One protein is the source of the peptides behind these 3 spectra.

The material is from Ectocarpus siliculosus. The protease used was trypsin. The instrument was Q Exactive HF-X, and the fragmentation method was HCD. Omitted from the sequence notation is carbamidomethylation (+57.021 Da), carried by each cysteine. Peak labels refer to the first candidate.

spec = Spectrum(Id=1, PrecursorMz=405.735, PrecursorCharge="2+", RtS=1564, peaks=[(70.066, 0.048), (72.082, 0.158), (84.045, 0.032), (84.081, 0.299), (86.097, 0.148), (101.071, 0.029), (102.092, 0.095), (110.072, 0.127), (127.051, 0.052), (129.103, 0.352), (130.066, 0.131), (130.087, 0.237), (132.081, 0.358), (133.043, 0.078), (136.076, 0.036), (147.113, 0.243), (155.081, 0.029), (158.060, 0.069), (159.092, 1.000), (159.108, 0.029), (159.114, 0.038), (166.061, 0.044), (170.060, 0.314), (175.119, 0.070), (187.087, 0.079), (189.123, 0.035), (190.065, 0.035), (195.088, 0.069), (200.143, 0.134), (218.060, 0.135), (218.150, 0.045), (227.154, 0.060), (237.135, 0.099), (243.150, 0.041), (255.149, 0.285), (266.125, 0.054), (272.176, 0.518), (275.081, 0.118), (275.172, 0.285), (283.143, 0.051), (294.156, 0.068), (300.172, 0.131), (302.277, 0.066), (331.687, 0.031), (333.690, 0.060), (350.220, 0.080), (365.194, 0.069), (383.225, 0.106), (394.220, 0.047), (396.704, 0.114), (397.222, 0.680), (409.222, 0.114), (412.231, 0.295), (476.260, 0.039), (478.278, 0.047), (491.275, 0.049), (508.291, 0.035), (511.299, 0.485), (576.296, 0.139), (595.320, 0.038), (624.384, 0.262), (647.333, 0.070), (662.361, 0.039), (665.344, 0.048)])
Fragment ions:
147.113,y1
218.150,y2
275.172,y3
412.231,y4
511.299,y5
624.384,y6
300.172,b2
129.103,y1-H2O
130.087,y1-NH3
394.220,y4-H2O
272.176,a2
397.222,precursor-NH3 2+
195.088,internal HG
237.135,internal VH
266.125,internal HGA
294.156,internal VHG
350.220,internal LVH
365.194,internal VHGA
72.082,Imm-V
84.081,Imm-K-NH3
86.097,Imm-L/I
110.072,Imm-H
159.092,Imm-W
Putative IDs: {"WLVHGAK": "99%"}

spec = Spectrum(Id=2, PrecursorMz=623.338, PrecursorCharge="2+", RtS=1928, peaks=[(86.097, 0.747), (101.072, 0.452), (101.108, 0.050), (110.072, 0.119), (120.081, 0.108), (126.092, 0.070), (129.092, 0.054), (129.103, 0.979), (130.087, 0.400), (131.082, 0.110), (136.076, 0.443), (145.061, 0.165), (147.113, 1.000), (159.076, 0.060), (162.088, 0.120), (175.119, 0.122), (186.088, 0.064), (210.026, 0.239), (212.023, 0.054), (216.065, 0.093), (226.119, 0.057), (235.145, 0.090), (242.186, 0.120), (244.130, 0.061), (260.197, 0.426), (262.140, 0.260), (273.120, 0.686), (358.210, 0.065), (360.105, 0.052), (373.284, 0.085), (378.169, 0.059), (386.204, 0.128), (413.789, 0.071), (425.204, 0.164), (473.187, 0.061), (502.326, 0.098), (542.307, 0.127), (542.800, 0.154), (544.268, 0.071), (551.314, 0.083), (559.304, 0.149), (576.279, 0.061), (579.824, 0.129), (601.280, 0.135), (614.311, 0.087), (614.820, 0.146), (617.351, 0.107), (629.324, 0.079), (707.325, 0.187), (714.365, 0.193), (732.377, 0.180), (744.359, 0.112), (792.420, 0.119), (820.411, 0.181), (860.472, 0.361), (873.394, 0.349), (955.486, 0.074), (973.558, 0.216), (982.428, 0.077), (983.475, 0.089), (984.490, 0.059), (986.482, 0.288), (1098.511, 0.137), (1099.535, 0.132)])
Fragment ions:
147.113,y1
260.197,y2
373.284,y3
502.326,y4
617.351,y5
732.377,y6
860.472,y7
973.558,y8
551.314,y9 2+
579.824,y10 2+
145.061,b2
273.120,b3
386.204,b4
629.324,b6
744.359,b7
873.394,b8
986.482,b9
129.103,y1-H2O
130.087,y1-NH3
242.186,y2-H2O
714.365,y6-H2O
542.307,y9-H2O 2+
542.800,y9-NH3 2+
358.210,a4
614.820,precursor-NH3 2+
186.088,internal GQ
244.130,internal KD
360.105,internal DDE
473.187,internal DDEI
86.097,Imm-L/I
101.072,Imm-Q
101.108,Imm-K
Putative IDs: {"SGQIKDDEILK": "99%"}
Apparently also in the isolation window: RQAMGYIYDK/2 at m/z 622.81, with y2 262.140, y3 425.204, b5 544.268, b7 820.411, b8 983.475, b9 1098.511

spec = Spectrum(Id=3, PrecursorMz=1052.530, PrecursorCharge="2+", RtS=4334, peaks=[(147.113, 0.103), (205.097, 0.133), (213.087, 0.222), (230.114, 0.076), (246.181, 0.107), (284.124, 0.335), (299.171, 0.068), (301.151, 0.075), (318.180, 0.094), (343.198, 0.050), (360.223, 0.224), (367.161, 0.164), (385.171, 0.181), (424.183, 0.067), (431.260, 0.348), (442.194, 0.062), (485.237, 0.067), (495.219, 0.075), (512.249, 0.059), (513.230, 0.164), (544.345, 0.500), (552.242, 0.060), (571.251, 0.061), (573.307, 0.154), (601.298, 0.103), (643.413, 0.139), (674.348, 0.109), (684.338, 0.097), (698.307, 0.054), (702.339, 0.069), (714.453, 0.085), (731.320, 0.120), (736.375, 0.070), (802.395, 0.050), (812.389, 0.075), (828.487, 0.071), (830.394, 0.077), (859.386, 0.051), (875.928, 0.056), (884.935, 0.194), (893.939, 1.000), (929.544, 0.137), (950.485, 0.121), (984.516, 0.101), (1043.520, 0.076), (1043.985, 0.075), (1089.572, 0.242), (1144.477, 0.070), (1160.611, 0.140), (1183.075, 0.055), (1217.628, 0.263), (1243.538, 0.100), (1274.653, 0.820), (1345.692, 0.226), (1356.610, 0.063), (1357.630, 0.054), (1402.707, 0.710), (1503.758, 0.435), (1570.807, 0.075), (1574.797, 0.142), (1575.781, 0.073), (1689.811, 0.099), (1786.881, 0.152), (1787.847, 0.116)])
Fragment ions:
147.113,y1
246.181,y2
360.223,y3
431.260,y4
544.345,y5
643.413,y6
714.453,y7
828.487,y8
929.544,y9
1089.572,y10
1160.611,y11
1217.628,y12
1274.653,y13
1345.692,y14
1402.707,y15
1503.758,y16
1574.797,y17
1689.811,y18
1786.881,y19
893.939,y19 2+
950.485,y20 2+
205.097,b2
318.180,b3
601.298,b6
702.339,b7
830.394,b9
343.198,y3-NH3
884.935,y19-H2O 2+
512.249,b5-H2O
684.338,b7-H2O
812.389,b9-H2O
674.348,a7
1043.520,precursor-H2O 2+
213.087,internal PD
230.114,internal ATG
284.124,internal PDA
299.171,internal LAN
301.151,internal ATGA
385.171,internal PDAT
442.194,internal PDATG
513.230,internal PDATGA
Putative IDs: {"FGLPDATGAGGACTNAVLANVK": "99%"}

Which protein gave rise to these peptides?
Metacaspase (Esi_0024_0077, D8LJ59).

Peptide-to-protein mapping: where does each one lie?
FGLPDATGAGGACTNAVLANVK (93-114), WLVHGAK (231-237), SGQIKDDEILK (276-286).

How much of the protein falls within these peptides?
40 out of 354 residues (11%).